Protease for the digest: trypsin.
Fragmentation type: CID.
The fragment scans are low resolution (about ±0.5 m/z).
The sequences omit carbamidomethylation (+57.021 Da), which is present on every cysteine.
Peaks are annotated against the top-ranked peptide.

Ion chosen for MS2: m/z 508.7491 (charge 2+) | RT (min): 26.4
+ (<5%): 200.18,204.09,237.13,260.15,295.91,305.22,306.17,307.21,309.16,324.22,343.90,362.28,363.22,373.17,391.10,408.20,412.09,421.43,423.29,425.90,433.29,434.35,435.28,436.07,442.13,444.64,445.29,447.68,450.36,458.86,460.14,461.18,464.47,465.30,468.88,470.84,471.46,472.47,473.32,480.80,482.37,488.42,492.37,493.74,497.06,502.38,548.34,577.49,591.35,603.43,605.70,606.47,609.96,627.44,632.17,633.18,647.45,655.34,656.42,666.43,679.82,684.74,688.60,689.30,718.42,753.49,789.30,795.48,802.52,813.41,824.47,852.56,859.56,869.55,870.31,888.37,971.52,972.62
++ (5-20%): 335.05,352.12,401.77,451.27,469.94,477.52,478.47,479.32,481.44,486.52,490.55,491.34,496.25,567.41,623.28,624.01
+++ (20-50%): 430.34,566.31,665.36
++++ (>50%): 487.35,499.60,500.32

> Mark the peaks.
y4 = 362.28, y6 = 566.31, y7 = 665.36, y8 = 802.52, y8^2 = 401.77, y9 = 859.56, y9^2 = 430.34, b3 = 352.12, b4 = 451.27, b6 = 655.34, b3-NH3 = 335.05, a4 = 423.29, y5-H2O or b5-NH3 = 491.34, prec-H2O^2 = 499.60, y4 M+1 = 363.22, y6 M+1 = 567.41, b6 M+1 = 656.42, y7 M+1 = 666.43

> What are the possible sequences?
[Carbamyl]-NGHVGFGTGK
Estimated probability: 85%

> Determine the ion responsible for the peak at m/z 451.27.
The peak at m/z 451.27 is the ion b4, which here means the first 4 residues (NGHV), charge 1+.

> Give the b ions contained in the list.
b3, b4 and b6.

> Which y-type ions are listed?
y4, y6, y7, y8 and y9.

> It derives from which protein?
Small ribosomal subunit protein uS5 (rpsE, P21467), residues 43 to 52.